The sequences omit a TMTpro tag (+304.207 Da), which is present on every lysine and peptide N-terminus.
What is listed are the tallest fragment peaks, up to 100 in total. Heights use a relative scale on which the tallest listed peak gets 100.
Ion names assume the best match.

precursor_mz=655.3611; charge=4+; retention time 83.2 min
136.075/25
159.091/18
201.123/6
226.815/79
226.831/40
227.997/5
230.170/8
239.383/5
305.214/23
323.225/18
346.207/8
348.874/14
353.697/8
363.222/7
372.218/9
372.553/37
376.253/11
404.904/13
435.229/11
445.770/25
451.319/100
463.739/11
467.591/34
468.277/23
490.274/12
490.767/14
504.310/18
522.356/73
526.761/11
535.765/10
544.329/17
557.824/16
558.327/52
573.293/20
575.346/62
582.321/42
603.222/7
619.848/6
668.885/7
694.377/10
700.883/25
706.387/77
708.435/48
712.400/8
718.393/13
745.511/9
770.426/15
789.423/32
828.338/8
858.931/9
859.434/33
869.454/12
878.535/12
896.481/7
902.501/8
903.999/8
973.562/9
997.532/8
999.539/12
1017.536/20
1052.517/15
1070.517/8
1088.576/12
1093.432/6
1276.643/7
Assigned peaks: {"immonium Y": 136.075, "immonium W": 159.091, "internal-SL": 201.123, "intact tag": 305.214, "y3-NH3++": 346.207, "b1+": 376.253, "y1+": 451.319, "b2+": 504.310, "y2+": 522.356, "b3+": 575.346, "b4+": 706.387, "y3+": 708.435, "b5+": 869.454, "y5+": 878.535, "b8-H2O+": 1052.517, "b8+": 1070.517}
Candidates, best first:
  AQAMYGGSLLSTQQGLWAK (confidence 0.99)
Formula: C105[13C]14H190N26[15N]4O33S
Calculated monoisotopic mass: 2617.4183 Da
Cleavages seen: 10 of 18
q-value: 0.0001
Observed mass: 2617.415 Da
Residues whose order the peaks leave open: G6-S8, L9-Q14, G15-L16

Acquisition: Digestion: trypsin. Measured on Orbitrap Fusion Lumos.